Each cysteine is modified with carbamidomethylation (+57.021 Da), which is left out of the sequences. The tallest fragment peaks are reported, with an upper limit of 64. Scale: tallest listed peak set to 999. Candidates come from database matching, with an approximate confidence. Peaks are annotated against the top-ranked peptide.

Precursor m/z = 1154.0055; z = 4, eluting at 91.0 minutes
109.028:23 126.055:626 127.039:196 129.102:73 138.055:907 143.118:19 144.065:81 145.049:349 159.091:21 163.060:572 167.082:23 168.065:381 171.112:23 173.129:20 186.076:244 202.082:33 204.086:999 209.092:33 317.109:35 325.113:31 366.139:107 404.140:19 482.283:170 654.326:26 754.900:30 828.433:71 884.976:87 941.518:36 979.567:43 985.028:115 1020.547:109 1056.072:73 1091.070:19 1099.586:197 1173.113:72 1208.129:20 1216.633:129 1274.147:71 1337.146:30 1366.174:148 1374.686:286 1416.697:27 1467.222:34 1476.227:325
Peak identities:
138.055: oxonium HexNAc fragment
144.065: oxonium HexNAc fragment
168.065: oxonium HexNAc-2H2O
186.076: oxonium HexNAc-H2O
202.082: b2
204.086: oxonium HexNAc
317.109: b3
366.139: oxonium HexHexNAc
404.140: b4
482.283: y4
654.326: y6
754.900: y14²⁺
828.433: y15²⁺
884.976: y16²⁺
941.518: y17²⁺
979.567: y9
985.028: y18²⁺
1020.547: y19²⁺
1056.072: y20²⁺
1091.070: y21-NH3²⁺
1099.586: y21²⁺
1173.113: y22²⁺
1208.129: y23-NH3²⁺
1216.633: y23²⁺
1274.147: y24²⁺
1374.686: Y0²⁺
1476.227: Y1²⁺
Rank 1: SN(HexNAc2Hex9)DSFSAASIIFSNGRDLLVGDLHGR (confidence 90%)
Mods: an N-glycan of composition HexNAc2Hex9 on N2
Calculated mass: 4611.9969 Da
Intensity explained: 68%
Residues whose order the peaks leave open: S1-N2, S13-D17, L18-V20, G21-D22, L23-R26

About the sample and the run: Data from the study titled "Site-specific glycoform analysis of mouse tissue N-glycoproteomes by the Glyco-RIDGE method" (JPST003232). The origin of the sample is Mus musculus. Experimental condition: material: kidney. The digest was prepared with trypsin. Mass spectrometer: LTQ Orbitrap Velos.